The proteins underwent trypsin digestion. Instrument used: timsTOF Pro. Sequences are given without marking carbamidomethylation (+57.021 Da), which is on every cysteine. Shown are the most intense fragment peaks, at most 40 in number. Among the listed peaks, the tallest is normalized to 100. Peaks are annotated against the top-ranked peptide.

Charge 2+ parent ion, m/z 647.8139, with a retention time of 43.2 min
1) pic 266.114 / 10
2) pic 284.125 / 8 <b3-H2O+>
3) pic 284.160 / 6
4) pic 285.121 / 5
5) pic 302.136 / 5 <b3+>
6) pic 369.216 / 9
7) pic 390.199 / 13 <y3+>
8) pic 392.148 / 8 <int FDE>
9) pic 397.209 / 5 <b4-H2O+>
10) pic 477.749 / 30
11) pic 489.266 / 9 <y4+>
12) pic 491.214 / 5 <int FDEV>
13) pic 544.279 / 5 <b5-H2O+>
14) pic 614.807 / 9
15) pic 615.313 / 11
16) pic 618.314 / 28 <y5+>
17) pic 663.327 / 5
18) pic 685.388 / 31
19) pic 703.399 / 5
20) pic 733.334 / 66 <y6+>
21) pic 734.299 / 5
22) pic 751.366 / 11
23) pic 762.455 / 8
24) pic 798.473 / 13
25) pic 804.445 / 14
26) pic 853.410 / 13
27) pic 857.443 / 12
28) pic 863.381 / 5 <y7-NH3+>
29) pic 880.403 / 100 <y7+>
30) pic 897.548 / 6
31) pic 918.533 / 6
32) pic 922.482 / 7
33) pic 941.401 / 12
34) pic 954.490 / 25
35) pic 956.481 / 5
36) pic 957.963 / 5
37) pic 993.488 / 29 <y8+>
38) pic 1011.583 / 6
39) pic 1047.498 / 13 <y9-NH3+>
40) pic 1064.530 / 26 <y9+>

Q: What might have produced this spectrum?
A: ETALFDEVNEK 99%

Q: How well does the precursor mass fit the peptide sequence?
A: The computed m/z is 647.8117; the error is therefore +3.4 ppm.